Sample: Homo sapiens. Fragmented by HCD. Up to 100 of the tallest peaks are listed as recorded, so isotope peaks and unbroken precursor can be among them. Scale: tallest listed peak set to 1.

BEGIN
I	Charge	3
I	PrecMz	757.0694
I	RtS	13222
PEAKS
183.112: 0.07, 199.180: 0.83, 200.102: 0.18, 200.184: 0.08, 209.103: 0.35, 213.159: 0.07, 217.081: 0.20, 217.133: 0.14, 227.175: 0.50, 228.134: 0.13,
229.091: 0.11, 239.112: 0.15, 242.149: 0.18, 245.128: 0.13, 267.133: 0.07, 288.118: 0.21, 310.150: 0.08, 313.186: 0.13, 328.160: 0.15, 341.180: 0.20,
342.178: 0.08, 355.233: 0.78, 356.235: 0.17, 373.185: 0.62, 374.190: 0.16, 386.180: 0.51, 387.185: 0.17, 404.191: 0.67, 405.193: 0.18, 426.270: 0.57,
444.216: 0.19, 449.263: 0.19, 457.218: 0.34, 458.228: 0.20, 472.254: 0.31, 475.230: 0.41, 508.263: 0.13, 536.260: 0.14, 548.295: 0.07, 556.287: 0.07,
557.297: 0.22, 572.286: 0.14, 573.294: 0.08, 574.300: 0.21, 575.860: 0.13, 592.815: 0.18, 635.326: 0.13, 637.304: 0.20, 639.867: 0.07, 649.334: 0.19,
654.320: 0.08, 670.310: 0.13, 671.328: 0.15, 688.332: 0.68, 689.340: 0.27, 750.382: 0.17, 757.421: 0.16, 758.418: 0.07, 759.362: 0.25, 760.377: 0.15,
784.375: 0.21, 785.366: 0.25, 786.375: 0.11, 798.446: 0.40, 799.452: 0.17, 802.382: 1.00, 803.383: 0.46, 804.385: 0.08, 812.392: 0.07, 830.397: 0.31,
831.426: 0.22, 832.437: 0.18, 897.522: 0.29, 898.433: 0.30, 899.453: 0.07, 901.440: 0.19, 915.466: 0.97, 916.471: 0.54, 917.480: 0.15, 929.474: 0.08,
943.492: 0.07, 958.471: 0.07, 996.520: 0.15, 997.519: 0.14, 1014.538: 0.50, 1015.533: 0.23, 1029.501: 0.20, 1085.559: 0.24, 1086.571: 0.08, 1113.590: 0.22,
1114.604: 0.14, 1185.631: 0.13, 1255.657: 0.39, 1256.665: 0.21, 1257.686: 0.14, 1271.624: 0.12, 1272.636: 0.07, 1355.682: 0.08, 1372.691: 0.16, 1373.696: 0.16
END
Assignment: LIQAPFQVTDAAVLNNVAHTF
Assignment confidence: 99%
Also possible: none
Modified residues: none; Formula: C104H161N27O30; Monoisotopic mass: 2268.1903 Da; Precursor mass error: -1.7 ppm; Cleavages seen: 16 of 20; Protein match: Glucocorticoid modulatory element-binding protein 1 (GMEB1, Q9Y692); Protein positions: 291-311; Species: Homo sapiens; Neutral mass: 2268.186 Da; Stretches of unproven order: P5-Q7, T20-F21
Peak assignments:
199.180 → a(2)
200.102 → internal-QA
200.184 → a(2)+i
209.103 → internal-AH
213.159 → internal-VL
217.081 → internal-TD
217.133 → internal-PF-CO
227.175 → b(2)
228.134 → internal-QV
229.091 → internal-NN
239.112 → internal-HT
242.149 → internal-IQ
245.128 → internal-PF
267.133 → y(2)
288.118 → internal-TDA
310.150 → internal-AHT
313.186 → internal-IQA
328.160 → internal-NNV
342.178 → internal-LNN
355.233 → b(3)
356.235 → b(3)+i
373.185 → internal-PFQ
374.190 → internal-PFQ+i
386.180 → y(3)-H2O
387.185 → internal-VTDA
404.191 → y(3)
405.193 → y(3)+i
426.270 → b(4)
457.218 → y(4)-H2O
458.228 → y(8)(2+)
472.254 → internal-PFQV
475.230 → y(4)
556.287 → y(5)-H2O
574.300 → y(5)
688.332 → y(6)
689.340 → y(6)+i
784.375 → y(7)-H2O
785.366 → y(7)-NH3
786.375 → y(7)-NH3+i
798.446 → b(7)
799.452 → b(7)+i
802.382 → y(7)
803.383 → y(7)+i
804.385 → y(7)+2i
897.522 → b(8)
898.433 → y(8)-NH3
915.466 → y(8)
916.471 → y(8)+i
917.480 → y(8)+2i
996.520 → y(9)-H2O
997.519 → y(9)-H2O+i
1014.538 → y(9)
1015.533 → y(9)+i
1085.559 → y(10)
1086.571 → y(10)+i
1113.590 → b(10)
1255.657 → b(12)
1256.665 → b(12)+i
1271.624 → y(12)
1272.636 → y(12)+i
1355.682 → y(13)-NH3
1372.691 → y(13)
1373.696 → y(13)+i